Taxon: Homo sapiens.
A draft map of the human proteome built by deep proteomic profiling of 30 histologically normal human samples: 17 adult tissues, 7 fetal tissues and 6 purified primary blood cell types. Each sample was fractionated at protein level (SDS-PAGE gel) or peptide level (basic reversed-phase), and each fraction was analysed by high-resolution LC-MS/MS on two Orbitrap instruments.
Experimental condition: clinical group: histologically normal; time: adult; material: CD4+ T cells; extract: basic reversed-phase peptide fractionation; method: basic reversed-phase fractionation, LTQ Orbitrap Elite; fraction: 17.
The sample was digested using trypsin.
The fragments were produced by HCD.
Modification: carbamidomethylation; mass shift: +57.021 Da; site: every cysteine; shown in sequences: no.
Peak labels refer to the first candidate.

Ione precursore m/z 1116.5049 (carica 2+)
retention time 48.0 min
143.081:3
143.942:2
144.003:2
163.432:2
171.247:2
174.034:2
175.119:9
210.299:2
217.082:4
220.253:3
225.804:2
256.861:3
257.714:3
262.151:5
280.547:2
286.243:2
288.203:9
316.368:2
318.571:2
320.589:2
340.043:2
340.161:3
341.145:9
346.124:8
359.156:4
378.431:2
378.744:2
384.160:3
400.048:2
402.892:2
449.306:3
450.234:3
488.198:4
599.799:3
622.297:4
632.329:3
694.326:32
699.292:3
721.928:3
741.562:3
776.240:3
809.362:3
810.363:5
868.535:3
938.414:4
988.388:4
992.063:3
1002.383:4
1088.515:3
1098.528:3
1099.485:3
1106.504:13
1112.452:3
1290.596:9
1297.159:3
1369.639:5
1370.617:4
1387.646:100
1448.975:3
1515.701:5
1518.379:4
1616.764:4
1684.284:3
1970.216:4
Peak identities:
y(1): 175.119
y(6): 622.297
y(8): 810.363
y(10): 938.414
y(12): 1106.504
y(14): 1290.596
y(15): 1387.646
y(15)++: 694.326
y(16): 1515.701
y(17): 1616.764
b(1): 143.081
b(3): 359.156
b(4): 488.198
y(15)-H2O: 1369.639
y(15)-NH3: 1370.617
b(3)-H2O: 341.145
b(6)-H2O: 699.292
int. SE: 217.082
int. SEE: 346.124
int. PPSPA: 450.234
Matches:
#1 [Carbamyl]-VSEEQTQPPSPAGAGMSTAMGR | almost certain, 99%
Chemical formula: C89H146N28O35S2
Monoisotopic mass: 2230.9947 Da
Precursor error: +0.3 ppm
Intensity explained: 64%
Backbone bonds with an ion: 12 of 21
Taxon: Homo sapiens
Measured neutral mass: 2230.995 Da
Residues whose order the peaks leave open: S2-E3, P9-S10, P11-A12, G13-A14, G15-M16, S17-G21